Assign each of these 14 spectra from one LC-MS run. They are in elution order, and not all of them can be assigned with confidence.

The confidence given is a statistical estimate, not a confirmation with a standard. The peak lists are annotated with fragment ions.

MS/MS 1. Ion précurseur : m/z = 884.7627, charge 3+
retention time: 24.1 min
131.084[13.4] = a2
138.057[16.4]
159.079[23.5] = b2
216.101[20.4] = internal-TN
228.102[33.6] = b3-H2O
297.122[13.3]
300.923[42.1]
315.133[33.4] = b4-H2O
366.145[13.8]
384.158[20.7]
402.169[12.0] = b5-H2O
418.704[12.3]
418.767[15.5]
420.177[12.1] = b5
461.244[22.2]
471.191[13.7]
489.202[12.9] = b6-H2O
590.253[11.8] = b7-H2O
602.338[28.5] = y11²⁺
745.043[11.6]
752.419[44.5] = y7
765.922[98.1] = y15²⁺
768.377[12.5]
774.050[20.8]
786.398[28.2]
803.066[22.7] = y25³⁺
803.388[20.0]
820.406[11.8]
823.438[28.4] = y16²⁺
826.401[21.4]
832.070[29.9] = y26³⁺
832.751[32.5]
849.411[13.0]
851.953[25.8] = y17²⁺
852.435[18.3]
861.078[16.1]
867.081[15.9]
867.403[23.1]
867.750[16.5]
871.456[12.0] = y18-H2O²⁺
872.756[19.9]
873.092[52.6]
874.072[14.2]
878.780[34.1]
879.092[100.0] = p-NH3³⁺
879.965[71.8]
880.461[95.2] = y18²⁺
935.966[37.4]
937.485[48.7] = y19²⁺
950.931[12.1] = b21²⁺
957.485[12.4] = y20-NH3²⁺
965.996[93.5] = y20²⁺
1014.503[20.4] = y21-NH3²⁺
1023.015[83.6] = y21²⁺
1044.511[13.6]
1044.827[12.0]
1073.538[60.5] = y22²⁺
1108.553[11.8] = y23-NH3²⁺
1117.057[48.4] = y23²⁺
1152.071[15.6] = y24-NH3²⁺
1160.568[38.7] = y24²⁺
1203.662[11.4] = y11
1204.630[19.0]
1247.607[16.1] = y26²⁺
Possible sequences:
* ASSSSSTNGNGGN[Deamidated]GGGRPPKEPATNPPR (0.90)
Modifications: deamidation on N13; Formula: C105H170N38O43; Monoisotopic mass: 2651.2284 Da; Protein match: Serine protease (CKN69_02795, A0A2R8A4C0); Protein's organism: Carnobacterium divergens; Residues whose order the peaks leave open: A1-S2, G14-R17, P18-E21, P22-R28

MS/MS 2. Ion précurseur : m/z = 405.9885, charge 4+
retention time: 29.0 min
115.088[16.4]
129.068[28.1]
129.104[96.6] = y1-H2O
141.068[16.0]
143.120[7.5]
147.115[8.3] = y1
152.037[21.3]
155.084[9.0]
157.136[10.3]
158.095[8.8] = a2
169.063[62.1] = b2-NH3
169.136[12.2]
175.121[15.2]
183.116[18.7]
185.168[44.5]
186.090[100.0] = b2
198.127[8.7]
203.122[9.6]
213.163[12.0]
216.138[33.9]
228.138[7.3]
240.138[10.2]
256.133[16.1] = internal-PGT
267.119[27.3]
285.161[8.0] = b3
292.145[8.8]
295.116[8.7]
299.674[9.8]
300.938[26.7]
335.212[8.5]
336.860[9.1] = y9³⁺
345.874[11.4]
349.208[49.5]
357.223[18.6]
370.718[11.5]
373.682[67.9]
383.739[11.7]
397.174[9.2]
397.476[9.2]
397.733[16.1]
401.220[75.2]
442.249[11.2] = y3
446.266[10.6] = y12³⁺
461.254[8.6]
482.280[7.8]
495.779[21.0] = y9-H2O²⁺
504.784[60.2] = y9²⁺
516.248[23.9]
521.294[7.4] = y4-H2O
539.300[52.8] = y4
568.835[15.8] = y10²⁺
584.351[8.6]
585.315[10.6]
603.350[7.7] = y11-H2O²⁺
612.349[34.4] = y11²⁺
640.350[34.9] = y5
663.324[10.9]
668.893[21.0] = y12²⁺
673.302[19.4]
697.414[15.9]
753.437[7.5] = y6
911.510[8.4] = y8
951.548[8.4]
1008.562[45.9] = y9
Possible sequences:
* GQVLSKPGTITPH[Carbamidomethyl]TK (0.75)

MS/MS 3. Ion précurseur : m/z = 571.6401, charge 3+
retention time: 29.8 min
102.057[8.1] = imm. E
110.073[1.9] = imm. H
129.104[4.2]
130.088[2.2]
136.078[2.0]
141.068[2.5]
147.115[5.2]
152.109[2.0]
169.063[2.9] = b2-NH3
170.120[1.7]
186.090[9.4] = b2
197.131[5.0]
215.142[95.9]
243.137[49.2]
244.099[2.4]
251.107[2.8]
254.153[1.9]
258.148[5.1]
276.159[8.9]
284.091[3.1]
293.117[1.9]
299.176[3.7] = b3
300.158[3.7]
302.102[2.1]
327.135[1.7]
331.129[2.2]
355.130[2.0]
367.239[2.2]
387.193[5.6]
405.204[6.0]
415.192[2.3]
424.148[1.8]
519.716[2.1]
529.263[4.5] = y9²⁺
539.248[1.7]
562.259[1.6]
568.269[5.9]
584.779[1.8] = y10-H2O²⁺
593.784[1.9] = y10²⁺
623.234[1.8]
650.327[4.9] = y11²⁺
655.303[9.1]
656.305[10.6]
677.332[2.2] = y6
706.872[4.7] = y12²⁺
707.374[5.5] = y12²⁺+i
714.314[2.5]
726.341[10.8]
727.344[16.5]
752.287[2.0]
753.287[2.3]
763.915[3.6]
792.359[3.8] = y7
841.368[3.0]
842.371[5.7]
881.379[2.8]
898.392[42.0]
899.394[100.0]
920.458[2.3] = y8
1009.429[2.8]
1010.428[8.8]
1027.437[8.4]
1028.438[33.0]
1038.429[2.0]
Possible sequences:
* ANLLIEHKDTASNER with an M+2 precursor (0.90)
Modifications: none; Formula: C71H119N23O26; Monoisotopic mass: 1709.8697 Da; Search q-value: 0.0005; Residues whose order the peaks leave open: A1-N2, T10-R15

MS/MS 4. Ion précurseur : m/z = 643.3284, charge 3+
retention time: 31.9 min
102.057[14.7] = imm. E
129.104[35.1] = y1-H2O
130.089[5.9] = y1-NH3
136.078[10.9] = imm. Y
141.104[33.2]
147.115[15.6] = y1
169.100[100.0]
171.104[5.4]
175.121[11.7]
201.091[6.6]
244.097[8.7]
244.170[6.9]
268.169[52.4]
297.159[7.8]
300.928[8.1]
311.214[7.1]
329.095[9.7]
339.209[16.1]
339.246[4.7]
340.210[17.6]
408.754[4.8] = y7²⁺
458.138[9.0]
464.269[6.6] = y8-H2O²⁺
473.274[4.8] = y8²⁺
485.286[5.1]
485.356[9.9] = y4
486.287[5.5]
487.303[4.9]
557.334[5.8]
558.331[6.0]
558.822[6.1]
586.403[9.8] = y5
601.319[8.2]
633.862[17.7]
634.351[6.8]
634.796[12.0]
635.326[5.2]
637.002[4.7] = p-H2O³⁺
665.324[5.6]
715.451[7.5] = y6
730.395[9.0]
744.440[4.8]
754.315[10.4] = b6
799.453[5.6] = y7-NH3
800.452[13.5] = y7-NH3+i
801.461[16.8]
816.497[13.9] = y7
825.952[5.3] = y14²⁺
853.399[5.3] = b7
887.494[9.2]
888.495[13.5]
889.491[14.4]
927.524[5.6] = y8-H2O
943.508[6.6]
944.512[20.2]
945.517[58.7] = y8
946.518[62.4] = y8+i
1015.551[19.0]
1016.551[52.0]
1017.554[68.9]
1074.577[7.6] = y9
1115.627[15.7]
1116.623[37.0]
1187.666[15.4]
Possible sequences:
* M[Oxidation]EGKYEVEETETPLKK with an M+1 precursor (0.90)
Modifications: oxidation on M1; Formula: C83H135N19O31S; Monoisotopic mass: 1925.9292 Da; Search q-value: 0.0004; Protein match: Formamidopyrimidine-DNA glycosylase (mutM, A0A7Z8CY35); Protein's organism: Carnobacterium divergens; Residues whose order the peaks leave open: M1-E2, G3-E6, P13-K15

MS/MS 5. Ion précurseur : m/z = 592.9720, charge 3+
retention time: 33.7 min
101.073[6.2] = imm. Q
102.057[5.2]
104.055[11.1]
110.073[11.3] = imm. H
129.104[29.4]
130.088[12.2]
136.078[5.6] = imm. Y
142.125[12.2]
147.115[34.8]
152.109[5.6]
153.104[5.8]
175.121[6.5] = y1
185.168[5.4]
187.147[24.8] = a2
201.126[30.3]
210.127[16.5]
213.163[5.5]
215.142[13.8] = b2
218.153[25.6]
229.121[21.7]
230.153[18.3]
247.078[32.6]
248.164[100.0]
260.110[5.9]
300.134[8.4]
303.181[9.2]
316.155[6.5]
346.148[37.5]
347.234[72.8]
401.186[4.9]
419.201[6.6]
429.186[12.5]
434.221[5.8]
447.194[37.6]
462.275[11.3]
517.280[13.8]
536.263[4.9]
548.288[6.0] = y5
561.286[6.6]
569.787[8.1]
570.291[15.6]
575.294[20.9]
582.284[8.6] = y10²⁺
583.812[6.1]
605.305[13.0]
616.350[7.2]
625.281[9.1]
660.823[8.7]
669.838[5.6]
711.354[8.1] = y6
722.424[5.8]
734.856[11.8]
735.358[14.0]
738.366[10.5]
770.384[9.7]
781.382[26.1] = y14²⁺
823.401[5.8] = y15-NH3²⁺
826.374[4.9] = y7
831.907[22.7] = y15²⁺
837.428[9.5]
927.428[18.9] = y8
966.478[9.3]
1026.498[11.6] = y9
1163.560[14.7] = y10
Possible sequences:
* LTGNQVHVTDYTNASR with an M+1 precursor (0.99)
Modifications: none; Formula: C74H118N24O27; Monoisotopic mass: 1774.8598 Da; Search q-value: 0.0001; Protein match: Glycerol kinase (glpK, A0AAW8RBP6); Protein's organism: Carnobacterium divergens; Residues whose order the peaks leave open: G3-V6, T12-S15

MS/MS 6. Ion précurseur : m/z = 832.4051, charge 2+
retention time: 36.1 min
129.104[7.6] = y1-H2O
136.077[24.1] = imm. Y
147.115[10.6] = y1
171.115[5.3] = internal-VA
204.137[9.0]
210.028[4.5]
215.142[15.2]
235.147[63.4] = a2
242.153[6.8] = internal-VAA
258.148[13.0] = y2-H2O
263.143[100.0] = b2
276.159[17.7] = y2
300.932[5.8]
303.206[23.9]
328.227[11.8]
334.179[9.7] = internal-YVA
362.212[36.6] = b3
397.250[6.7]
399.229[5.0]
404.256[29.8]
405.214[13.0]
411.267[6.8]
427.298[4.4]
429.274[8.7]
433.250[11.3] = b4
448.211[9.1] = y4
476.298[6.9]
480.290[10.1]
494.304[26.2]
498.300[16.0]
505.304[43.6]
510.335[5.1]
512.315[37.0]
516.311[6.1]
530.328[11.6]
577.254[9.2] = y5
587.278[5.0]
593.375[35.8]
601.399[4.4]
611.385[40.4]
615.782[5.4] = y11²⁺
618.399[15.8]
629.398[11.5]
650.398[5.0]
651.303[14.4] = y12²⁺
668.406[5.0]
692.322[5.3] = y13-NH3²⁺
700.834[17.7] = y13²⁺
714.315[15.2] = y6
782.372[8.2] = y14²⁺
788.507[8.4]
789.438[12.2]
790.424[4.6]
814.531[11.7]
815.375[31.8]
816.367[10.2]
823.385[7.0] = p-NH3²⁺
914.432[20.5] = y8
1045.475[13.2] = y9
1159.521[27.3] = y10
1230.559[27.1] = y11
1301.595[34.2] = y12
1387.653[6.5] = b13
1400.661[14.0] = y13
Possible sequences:
* VYVAANMVTHEGDEK with an M+1 precursor (0.99)
Modifications: none; Formula: C71H111N19O25S; Monoisotopic mass: 1661.7719 Da; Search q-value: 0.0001; Residues whose order the peaks leave open: V8-T9, G12-D13

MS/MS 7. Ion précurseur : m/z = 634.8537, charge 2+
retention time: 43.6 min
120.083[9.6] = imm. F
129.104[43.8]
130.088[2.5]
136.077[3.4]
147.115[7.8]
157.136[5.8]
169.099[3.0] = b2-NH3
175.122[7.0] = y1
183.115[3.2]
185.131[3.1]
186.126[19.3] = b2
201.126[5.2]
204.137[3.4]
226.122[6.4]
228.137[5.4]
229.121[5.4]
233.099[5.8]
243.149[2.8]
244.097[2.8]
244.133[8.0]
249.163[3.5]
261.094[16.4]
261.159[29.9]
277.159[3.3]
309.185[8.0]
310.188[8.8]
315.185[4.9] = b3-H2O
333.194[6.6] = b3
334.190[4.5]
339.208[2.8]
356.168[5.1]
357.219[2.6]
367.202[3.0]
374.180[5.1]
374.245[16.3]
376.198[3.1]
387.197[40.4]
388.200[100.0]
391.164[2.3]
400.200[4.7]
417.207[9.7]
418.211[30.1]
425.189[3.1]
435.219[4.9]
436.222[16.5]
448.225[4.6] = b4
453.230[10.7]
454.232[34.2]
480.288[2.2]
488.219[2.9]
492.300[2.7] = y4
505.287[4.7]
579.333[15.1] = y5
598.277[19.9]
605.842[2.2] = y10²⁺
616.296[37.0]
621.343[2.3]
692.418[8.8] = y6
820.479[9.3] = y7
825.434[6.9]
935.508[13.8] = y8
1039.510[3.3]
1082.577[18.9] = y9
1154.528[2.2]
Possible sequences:
* GKFDQISFAVR with an M+1 precursor (0.99)
Modifications: none; Formula: C58H90N16O16; Monoisotopic mass: 1266.6721 Da; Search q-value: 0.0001; Protein match: D-xylose ABC transporter ATP-binding protein (CKN69_09900, A0A7Z8CX54); Protein's organism: Carnobacterium divergens; Residues whose order the peaks leave open: F8-V10

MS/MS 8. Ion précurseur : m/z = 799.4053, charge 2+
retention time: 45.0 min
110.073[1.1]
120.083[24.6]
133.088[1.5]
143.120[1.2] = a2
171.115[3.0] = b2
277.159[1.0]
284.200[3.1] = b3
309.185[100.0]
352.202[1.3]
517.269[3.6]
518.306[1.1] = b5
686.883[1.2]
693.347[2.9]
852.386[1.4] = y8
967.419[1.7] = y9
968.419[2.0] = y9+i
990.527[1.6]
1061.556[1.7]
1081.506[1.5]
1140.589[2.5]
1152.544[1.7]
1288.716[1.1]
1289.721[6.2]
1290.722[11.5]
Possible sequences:
* AVLYAIN[Deamidated]GGVDEM[Oxidation]TK (0.80)

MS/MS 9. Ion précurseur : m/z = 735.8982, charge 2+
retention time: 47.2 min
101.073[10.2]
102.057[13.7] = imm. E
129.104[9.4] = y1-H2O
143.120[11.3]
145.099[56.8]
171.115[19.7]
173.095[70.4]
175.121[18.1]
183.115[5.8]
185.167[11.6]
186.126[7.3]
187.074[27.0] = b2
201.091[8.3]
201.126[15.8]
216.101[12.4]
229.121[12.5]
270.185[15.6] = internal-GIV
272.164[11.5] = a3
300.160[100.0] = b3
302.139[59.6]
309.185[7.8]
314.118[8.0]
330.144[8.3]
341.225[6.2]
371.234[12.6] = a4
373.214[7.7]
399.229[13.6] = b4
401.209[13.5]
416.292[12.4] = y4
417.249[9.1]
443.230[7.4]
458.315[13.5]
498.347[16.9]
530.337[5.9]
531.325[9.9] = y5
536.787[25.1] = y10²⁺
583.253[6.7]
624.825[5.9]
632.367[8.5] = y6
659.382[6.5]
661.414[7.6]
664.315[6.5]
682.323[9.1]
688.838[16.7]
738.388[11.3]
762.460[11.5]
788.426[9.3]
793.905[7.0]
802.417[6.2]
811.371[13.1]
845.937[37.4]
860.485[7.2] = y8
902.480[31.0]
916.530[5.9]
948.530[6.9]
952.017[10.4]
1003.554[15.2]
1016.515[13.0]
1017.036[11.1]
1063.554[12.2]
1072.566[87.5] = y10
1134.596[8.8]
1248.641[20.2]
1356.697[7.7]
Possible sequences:
* GELVPDEVTN[Deamidated]GIVK (0.85)
Modifications: deamidation on N10; Formula: C64H107N15O24; Monoisotopic mass: 1469.7613 Da; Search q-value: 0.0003; Protein match: Adenylate kinase (adk, A0AAW8RAN2); Protein's organism: Carnobacterium divergens; Residues whose order the peaks leave open: G1-E2, P5-D6, E7-V8, G11-K14

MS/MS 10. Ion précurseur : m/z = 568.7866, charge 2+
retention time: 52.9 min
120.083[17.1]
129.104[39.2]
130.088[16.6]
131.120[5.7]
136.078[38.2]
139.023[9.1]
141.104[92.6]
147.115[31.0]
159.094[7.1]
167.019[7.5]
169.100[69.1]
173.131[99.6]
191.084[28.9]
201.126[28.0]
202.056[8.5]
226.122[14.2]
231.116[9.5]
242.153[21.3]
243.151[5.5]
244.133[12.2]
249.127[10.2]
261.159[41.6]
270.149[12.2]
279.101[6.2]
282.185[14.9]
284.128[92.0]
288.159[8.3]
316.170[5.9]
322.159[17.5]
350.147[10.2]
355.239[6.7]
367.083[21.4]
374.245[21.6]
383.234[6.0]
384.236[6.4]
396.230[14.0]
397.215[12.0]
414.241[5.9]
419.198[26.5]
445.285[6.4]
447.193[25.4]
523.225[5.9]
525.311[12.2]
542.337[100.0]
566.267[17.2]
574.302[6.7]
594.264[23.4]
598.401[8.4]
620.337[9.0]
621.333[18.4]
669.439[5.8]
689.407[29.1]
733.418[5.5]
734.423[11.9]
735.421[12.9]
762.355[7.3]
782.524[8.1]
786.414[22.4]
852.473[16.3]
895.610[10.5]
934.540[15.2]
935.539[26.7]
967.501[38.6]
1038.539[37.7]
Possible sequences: unidentified

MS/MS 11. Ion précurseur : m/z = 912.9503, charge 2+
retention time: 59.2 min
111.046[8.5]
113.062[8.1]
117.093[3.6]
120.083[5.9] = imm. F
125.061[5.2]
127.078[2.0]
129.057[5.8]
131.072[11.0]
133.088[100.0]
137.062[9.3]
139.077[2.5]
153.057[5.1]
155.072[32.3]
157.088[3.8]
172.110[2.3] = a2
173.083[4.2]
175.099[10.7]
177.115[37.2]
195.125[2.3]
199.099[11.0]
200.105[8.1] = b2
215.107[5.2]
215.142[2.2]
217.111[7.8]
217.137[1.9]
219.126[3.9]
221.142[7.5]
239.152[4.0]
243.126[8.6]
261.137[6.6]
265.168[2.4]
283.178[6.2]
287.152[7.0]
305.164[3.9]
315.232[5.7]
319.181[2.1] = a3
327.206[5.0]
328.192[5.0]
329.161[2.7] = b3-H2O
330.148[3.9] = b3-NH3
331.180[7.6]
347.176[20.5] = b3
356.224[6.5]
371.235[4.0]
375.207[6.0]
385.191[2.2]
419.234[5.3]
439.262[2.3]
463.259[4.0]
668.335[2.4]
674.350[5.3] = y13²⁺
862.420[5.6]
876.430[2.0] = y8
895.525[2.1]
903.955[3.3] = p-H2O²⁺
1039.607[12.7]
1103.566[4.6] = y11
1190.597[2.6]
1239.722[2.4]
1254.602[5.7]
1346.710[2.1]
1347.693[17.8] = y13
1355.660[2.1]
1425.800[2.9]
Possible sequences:
* QAFMPFGGIN[Deamidated]MANNALK (0.15)
* QAFMPFGGINMANN[Deamidated]ALK (0.10)
* QAFMPFGGINMAN[Deamidated]NALK (0.10)

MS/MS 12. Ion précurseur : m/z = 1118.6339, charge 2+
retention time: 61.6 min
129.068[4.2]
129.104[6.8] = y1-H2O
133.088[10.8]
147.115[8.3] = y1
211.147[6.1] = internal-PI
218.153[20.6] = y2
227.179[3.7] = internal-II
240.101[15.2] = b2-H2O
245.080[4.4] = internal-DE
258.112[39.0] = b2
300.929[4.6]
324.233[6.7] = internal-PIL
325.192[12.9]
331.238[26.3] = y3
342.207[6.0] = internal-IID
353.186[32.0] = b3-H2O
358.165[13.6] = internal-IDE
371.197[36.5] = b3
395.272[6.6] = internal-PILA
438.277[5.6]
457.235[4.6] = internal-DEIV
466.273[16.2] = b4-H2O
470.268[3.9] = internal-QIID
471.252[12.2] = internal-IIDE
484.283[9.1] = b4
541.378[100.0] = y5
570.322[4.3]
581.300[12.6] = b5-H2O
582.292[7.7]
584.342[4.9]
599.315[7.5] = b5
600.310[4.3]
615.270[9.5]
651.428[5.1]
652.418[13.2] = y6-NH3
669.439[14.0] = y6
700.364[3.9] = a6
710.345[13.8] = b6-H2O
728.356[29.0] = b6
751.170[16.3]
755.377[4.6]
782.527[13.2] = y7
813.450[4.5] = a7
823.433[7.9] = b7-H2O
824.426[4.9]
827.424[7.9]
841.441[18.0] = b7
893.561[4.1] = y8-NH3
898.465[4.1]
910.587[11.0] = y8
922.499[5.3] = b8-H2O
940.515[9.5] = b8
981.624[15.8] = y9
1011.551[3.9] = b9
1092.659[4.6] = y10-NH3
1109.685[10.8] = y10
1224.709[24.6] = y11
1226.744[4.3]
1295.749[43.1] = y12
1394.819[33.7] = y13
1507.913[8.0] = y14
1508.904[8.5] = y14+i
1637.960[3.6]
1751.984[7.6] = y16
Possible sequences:
* EQIIDEIVADQAQLQPILAK with an M+1 precursor (0.99)
Modifications: none; Formula: C99H167N25O33; Monoisotopic mass: 2234.2158 Da; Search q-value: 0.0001; Protein match: Foldase protein PrsA (prsA, A0A2R7ZZ56); Protein's organism: Carnobacterium divergens; Residues whose order the peaks leave open: E1-Q2, P16-I17

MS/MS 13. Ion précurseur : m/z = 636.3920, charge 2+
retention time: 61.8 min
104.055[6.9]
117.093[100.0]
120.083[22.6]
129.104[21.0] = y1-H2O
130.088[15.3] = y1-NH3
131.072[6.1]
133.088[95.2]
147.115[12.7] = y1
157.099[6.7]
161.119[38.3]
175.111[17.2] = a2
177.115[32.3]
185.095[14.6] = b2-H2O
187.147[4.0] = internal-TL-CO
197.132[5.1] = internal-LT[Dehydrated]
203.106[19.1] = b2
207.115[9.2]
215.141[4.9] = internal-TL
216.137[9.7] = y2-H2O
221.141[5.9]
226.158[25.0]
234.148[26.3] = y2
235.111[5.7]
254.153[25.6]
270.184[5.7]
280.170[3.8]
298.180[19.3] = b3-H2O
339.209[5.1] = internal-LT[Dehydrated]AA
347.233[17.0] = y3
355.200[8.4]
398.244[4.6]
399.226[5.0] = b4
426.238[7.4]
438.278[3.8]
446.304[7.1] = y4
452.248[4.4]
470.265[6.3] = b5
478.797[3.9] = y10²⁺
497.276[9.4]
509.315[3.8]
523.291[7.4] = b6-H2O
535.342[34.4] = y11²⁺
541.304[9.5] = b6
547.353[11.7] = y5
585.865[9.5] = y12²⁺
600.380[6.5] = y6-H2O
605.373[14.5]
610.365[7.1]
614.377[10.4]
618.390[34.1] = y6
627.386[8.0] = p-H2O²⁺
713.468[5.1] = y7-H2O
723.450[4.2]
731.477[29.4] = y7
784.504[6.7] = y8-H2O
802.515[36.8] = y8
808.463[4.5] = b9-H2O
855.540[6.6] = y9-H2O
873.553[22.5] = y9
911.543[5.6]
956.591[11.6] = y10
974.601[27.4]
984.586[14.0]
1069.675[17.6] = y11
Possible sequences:
* TTLT[Dehydrated]AAIATVLSK (0.60)

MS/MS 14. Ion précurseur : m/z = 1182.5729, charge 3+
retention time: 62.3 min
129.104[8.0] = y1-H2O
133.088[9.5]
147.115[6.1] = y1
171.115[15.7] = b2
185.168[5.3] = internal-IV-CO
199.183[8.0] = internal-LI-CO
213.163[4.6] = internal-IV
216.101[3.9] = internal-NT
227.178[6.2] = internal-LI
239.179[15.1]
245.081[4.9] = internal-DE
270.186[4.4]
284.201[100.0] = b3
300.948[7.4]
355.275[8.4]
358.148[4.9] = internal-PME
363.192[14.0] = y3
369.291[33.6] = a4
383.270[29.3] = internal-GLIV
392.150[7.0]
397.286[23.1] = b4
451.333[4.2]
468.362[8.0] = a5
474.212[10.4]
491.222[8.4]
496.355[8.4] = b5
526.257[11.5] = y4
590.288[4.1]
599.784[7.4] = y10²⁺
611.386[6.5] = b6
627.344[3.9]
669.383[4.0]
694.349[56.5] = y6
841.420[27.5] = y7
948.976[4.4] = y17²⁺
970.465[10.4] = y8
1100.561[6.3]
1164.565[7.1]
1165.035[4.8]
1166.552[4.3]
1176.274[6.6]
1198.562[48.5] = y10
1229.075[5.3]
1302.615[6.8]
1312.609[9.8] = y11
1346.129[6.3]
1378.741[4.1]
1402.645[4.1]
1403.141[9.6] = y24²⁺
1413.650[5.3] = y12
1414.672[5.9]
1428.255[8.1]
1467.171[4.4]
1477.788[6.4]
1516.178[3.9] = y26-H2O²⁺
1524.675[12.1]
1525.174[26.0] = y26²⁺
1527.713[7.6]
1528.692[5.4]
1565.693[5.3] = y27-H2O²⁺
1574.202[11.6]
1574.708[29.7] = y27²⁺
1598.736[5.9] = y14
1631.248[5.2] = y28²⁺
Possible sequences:
* IGLIVDEN[Deamidated]SFEEWDKGLANTNPMEFPAYSEK with an M+1 precursor (0.65)
* IGLIVDENSFEEWDKGLAN[Deamidated]TNPMEFPAYSEK with an M+1 precursor (0.15)
* IGLIVDENSFEEWDKGLANTNPMEFPAYSEK with an M+2 precursor (0.05)
Protein match: Acetyl-coenzyme A carboxylase carboxyl transferase subunit beta (accD, A0AAW8REC1); Protein's organism: Carnobacterium divergens

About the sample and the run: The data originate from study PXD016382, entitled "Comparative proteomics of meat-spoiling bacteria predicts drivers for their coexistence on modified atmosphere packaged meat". Experimental condition: material: bacterial cells; medium: meat simulation medium; time: exponential growth phase. The peptides result from digestion with trypsin. The measurements used Q Exactive HF-X as the mass spectrometer and HCD for fragmentation.